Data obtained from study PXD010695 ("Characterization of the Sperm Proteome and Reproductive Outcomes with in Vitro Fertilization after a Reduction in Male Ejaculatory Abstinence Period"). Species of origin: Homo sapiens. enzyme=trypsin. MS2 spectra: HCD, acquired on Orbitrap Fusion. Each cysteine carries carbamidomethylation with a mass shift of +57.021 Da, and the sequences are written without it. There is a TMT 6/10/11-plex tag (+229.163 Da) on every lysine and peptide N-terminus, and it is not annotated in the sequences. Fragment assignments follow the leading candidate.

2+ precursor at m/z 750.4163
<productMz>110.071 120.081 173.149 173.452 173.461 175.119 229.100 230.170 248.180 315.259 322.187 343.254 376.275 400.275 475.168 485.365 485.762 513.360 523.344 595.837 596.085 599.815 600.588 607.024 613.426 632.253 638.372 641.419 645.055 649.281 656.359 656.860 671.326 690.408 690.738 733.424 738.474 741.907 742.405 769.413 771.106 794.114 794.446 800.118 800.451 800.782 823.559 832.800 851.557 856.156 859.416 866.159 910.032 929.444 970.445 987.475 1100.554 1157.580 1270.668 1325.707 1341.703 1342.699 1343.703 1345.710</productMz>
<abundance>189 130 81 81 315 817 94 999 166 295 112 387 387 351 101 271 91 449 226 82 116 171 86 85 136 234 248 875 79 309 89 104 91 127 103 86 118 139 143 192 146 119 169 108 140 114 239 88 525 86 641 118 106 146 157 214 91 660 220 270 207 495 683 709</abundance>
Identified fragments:
- y1+, 175.119
- y5+, 649.281
- y7+, 859.416
- y8+, 987.475
- y9+, 1100.554
- y10+, 1157.580
- b1+, 343.254
- b2+, 400.275
- b3+, 513.360
- b4+, 641.419
- b5+, 738.474
- b6+, 851.557
- b10+, 1325.707
- y5-NH3+, 632.253
- y8-NH3+, 970.445
- a1+, 315.259
- a3+, 485.365
- a4+, 613.426
- a6+, 823.559
- prec-NH3++, 741.907
- internal PM, 229.100
- internal PMMD, 475.168
- cleaved tag, 230.170
- prec-NH3++ M+1, 742.405
Rank 1: LGIQPIPMMDR [confident, 99%]
Chemical formula: C63[13C]4H115N16[15N]O17S2; Error: -1.5 ppm; Matched intensity: 55%; Cleavages seen: 7 of 10; Stretches of unproven order: P7-D10